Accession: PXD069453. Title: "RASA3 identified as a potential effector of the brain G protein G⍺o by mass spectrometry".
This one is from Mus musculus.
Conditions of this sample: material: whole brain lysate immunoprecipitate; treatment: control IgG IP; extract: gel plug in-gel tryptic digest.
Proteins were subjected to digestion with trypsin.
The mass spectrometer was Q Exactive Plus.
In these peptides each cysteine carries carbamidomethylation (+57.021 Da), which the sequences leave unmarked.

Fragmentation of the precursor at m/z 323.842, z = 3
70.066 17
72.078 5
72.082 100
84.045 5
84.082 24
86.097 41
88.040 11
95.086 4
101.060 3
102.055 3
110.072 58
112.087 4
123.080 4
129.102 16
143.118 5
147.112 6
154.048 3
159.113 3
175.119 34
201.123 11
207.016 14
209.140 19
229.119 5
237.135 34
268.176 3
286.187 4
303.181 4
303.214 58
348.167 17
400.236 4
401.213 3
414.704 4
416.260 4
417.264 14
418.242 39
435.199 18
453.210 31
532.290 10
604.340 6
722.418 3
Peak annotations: 175.119 -> y1 +R, 303.214 -> y2 +K, 418.242 -> y3 +D, 604.340 -> y5 +SV, 237.135 -> b2 +HV, 453.210 -> b4 +ES, 286.187 -> y2-NH3, 401.213 -> y3-NH3, 348.167 -> b3-H2O, 435.199 -> b4-H2O, 209.140 -> a2, 201.123 -> int(VE-CO), 229.119 -> int(VE), 72.082 -> imm V, 84.045 -> imm E-H2O, 84.082 -> imm K-NH3, 88.040 -> imm D, 102.055 -> imm E, 110.072 -> imm H, 112.087 -> imm R-NH3
First choice: HVESVDKR (prob. 99%)
Modified residues: none
Explained intensity: 75%
Bond coverage: 6 of 7
Protein's organism: Mus musculus
Precursor neutral mass: 968.504 Da
Residues the ladder does not order: H1-V2